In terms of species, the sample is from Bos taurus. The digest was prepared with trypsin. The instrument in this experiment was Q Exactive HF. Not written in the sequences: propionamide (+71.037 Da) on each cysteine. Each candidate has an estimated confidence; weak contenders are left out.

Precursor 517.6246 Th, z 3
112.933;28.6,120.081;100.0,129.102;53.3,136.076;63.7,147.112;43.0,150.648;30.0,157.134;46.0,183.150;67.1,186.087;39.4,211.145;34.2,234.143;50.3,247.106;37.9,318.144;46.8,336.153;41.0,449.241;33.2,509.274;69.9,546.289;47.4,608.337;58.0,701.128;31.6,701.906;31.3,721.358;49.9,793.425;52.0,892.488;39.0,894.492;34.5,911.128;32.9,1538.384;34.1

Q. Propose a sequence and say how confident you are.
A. YTAIPIVGQVFQSK - 99%

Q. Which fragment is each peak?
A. 147.11 y1 | 234.14 y2 | 509.27 y4 | 608.34 y5 | 793.43 y7 | 892.49 y8 | 336.15 b3 | 449.24 b4 | 546.29 b5 | 129.10 y1-H2O | 247.11 b2-H2O | 318.14 b3-H2O | 183.15 internal IP-CO | 186.09 internal GQ | 211.15 internal IP | 120.08 F immonium | 136.08 Y immonium

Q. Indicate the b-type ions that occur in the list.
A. b3, b4 and b5.

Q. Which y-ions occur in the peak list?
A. y1, y2, y4, y5, y7 and y8.

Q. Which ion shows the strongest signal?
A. m/z 120.081 = F immonium; the immonium ion of phenylalanine.

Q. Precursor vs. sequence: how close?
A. m/z (calc) = 517.6241; error = +1.0 ppm.